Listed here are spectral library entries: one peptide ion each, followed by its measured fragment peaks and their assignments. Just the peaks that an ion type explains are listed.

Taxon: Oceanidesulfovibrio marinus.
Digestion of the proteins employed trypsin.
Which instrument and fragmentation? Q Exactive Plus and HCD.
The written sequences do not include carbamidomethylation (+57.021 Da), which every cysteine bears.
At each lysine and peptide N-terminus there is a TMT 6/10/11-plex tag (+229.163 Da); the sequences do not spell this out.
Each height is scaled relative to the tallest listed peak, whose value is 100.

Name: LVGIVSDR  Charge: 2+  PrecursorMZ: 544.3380
112.0871, int 6 Imm-R-NH3
157.1081, int 3 y1-H2O
158.0922, int 11 y1-NH3
175.1187, int 100 y1
203.0655, int 3 SD internal
230.1698, int 31 whole tag
270.1806, int 3 VGI internal
273.1186, int 9 y2-NH3
290.1447, int 2 y2
315.2581, int 14 a1
343.2536, int 27 b1
360.1508, int 12 y3-NH3
377.1782, int 2 y3
414.3265, int 3 a2
442.3219, int 13 b2
459.2178, int 4 y4-NH3
476.2466, int 3 y4
499.3431, int 12 b3
535.3309, int 10 p-H2O++
584.4320, int 6 a4
612.4269, int 27 b4
646.3494, int 15 y6
711.4951, int 16 b5
745.4197, int 22 y7
798.5276, int 4 b6
913.5541, int 27 b7
ID confidence: very strong, 99%

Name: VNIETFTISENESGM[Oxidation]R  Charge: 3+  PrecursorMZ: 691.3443
102.0552, int 16 Imm-E
120.0808, int 100 Imm-F
175.1186, int 20 y1
189.0863, int 7 SE-CO internal
217.0816, int 8 SE internal
221.1280, int 11 TF-CO internal
230.1699, int 21 whole tag
231.1124, int 15 TF-H2O internal
249.1230, int 10 TF internal
315.1768, int 5 y3-CH4SO
329.2383, int 6 b1
379.1755, int 7 y3
402.2088, int 13 y4-CH4SO
443.2811, int 18 b2
466.2075, int 17 y4
528.3675, int 6 a3
531.2523, int 6 y5-CH4SO
556.3646, int 31 b3
595.2485, int 7 y5
645.2909, int 18 y6-CH4SO
685.4078, int 61 b4
709.2924, int 18 y6
768.4442, int 30 b5-H2O
774.3366, int 15 y7-CH4SO
786.4550, int 47 b5
838.3342, int 13 y7
861.3687, int 51 y8-CH4SO
915.5159, int 5 b6-H2O
925.3669, int 41 y8
933.5225, int 19 b6
974.4506, int 12 y9-CH4SO
1016.5605, int 33 b7-H2O
1034.5706, int 18 b7
1038.4570, int 10 y9
1075.5009, int 10 y10-CH4SO
ID confidence: very strong, 99%

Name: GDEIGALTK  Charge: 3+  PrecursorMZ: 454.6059
102.0552, int 3 Imm-E
157.1334, int 10 AL-CO internal
185.1283, int 4 AL internal
187.1437, int 4 LT-CO internal
215.1389, int 6 LT internal
230.1700, int 19 whole tag
239.1647, int 4 y2++
286.7014, int 8 y3-H2O++
295.7071, int 2 y3++
322.2201, int 5 y4-H2O++
350.7307, int 3 y5-H2O++
376.2749, int 86 y1
402.2178, int 16 b2
459.3120, int 4 y2-H2O
477.3227, int 100 y2
503.2658, int 8 a3
531.2606, int 65 b3
572.3962, int 8 y3-H2O
590.4066, int 19 y3
616.3491, int 4 a4
643.4338, int 3 y4-H2O
644.3441, int 12 b4
661.4430, int 3 y4
700.4540, int 5 y5-H2O
701.3660, int 56 b5
718.4658, int 8 y5
744.4087, int 13 a6
772.4031, int 44 b6
ID confidence: very strong, 99%

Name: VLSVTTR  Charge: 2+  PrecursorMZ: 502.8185
112.0870, int 12 Imm-R-NH3
158.0921, int 22 y1-NH3
175.1187, int 100 y1
230.1699, int 63 whole tag
259.1397, int 11 y2-NH3
301.2424, int 11 a1
329.2379, int 20 b1
442.3220, int 28 b2
493.8113, int 13 p-H2O++
529.3538, int 15 b3
610.4114, int 6 b4-H2O
628.4245, int 13 b4
711.4573, int 7 b5-H2O
729.4703, int 14 b5
ID confidence: very strong, 98%

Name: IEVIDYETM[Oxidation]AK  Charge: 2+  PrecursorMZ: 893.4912
136.0754, int 1 Imm-Y
230.1699, int 20 whole tag
315.2588, int 6 a1
343.2535, int 11 b1
376.2750, int 11 y1
444.3008, int 2 a2
447.3120, int 5 y2
472.2962, int 14 b2
530.3506, int 2 y3-CH4SO
543.3698, int 2 a3
571.3644, int 10 b3
594.3474, int 1 y3
631.3968, int 3 y4-CH4SO
684.4482, int 6 b4
695.3960, int 2 y4
760.4389, int 2 y5-CH4SO
799.4755, int 14 b5
824.4398, int 1 y5
861.4897, int 100 p-CH4SO++
884.4836, int 3 p-H2O++
923.5025, int 6 y6-CH4SO
934.5462, int 1 a6
962.5417, int 3 b6
987.4984, int 3 y6
1038.5299, int 3 y7-CH4SO
1091.5812, int 3 b7
1102.5281, int 2 y7
1151.6140, int 3 y8-CH4SO
1192.6288, int 1 b8
1215.6129, int 2 y8
1250.6818, int 2 y9-CH4SO
1314.6813, int 1 y9
1379.7264, int 2 y10-CH4SO
1443.7251, int 1 y10
ID confidence: very strong, 99%